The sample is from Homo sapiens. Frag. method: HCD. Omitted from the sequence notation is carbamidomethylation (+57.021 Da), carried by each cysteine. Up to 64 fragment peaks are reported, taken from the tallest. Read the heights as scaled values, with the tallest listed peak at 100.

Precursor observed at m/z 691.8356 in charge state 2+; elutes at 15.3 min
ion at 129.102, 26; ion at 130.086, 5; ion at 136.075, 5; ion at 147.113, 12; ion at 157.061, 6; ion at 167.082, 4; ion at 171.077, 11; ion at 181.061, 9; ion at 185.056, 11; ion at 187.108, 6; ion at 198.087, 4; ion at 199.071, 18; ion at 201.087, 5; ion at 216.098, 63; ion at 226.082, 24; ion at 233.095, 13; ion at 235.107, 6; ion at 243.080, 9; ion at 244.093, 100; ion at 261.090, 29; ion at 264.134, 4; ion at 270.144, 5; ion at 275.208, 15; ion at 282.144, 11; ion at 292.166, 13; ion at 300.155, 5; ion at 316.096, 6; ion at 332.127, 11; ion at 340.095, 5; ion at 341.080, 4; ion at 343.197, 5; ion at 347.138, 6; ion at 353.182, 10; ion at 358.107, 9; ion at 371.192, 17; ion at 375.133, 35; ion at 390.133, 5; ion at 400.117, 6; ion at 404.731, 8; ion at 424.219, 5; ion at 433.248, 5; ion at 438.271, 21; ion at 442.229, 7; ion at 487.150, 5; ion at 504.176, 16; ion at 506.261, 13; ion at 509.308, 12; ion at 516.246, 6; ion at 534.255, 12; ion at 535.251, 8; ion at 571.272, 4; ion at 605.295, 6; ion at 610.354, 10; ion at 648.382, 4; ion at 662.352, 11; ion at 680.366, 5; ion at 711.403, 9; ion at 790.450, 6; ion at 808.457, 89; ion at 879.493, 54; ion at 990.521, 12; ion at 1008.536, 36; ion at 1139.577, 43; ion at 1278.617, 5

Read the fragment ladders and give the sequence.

The precursor m/z of 691.8356 at charge 2+ translates to a neutral mass of 1381.657 Da.

From a start of water plus a proton (19.018), the y ions read from the C-terminal end:
y1 147.113: +128.095 = K
y2 275.208: +128.095 = K
y3 438.271: +163.063 = Y
y4 509.308: +71.037 = A
y5 610.354: +101.046 = T
y6 711.403: +101.049 = T
y7 808.457: +97.054 = P
y8 879.493: +71.036 = A
y9 1008.536: +129.043 = E
y10 1139.577: +131.041 = M
From the last y ion to the whole peptide (MH+): 243.09 = possibly D + Q, or E + N, or G + W

b ions, from the N-terminus, starting at a proton (1.007):
b2 244.093: +243.086 = possibly D + Q, or E + N, or G + W
b3 375.133: +131.040 = M
b4 504.176: +129.043 = E

Combined: [gap 243.086]MEAPTTAYKK. These steps give only the mass of each gap.

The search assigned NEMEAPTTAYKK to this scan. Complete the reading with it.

243.086 = NE (calculated 243.086)
Total: 1381.655 Da calculated, 1381.657 Da from the precursor.

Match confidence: secure
Fragment assignments: 129.102 y1-18, 130.086 y1-17, 136.075 imm Y, 147.113 y1, 201.087 int. EA, 216.098 a2, 226.082 b2-18, 233.095 int. EM-28, 235.107 int. AY, 243.080 int. EM-18, 244.093 b2, 261.090 int. EM, 270.144 int. APT, 275.208 y2, 282.144 int. PTT-18, 292.166 int. YK, 300.155 int. PTT, 332.127 int. MEA, 347.138 a3, 358.107 b3-17, 371.192 int. APTT, 375.133 b3, 390.133 int. EME, 404.731 y7(2+), 438.271 y3, 487.150 b4-17, 504.176 b4, 509.308 y4, 534.255 int. PTTAY, 610.354 y5, 662.352 int. PTTAYK, 711.403 y6, 790.450 y7-18, 808.457 y7, 879.493 y8, 990.521 y9-18, 1008.536 y9, 1139.577 y10